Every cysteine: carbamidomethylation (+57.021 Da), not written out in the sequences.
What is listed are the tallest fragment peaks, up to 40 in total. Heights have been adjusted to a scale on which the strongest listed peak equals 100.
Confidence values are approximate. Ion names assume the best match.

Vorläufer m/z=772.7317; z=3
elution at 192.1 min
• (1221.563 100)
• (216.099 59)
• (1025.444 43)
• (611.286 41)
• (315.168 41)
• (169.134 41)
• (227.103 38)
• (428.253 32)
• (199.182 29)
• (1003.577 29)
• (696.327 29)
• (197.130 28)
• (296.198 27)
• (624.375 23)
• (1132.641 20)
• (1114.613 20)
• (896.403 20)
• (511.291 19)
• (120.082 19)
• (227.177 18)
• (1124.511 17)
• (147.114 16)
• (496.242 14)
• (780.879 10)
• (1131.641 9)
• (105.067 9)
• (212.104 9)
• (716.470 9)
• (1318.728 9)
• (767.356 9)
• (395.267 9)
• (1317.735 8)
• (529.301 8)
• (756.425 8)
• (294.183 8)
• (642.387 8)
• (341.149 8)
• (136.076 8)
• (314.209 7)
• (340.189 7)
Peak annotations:
y1 +K	147.114
y4 +DYA	496.242
y6 +AE	696.327
y7 +A	767.356
y8 +E	896.403
y9 +E	1025.444
y10 +V	1124.511
y11 +P	1221.563
y11 2+	611.286
y14 2+ +PEL	780.879
b2 +SQ	216.099
b3 +V	315.168
b4 +I	428.253
b5 +T	529.301
b6 +I	642.387
b7 +N	756.425
b5-H2O	511.291
b6-H2O	624.375
int. PV-CO	169.134
int. PV	197.130
int. NP	212.104
int. PE	227.103
int. VIT-H2O	296.198
int. VIT	314.209
int. PEL	340.189
int. NPE	341.149
immonium Y	136.076
Possible sequences:
1) SQVITINPELPVEEAAEDYAK - 0.99
Molecular formula: C102H162N24O37
Theoretical neutral mass: 2315.1533 Da
Error: +8.6 ppm
Matched intensity: 77%
Source protein: 6-phosphogluconolactonase (PGLS, O95336)
Organism: Homo sapiens
Stretches of unproven order: S1-Q2, P8-L10, A16-E17, D18-A20

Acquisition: The sample was prepared from Homo sapiens. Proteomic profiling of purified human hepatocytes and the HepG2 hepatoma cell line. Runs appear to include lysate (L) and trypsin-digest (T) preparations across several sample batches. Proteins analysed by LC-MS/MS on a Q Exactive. Method used for fragmentation: HCD.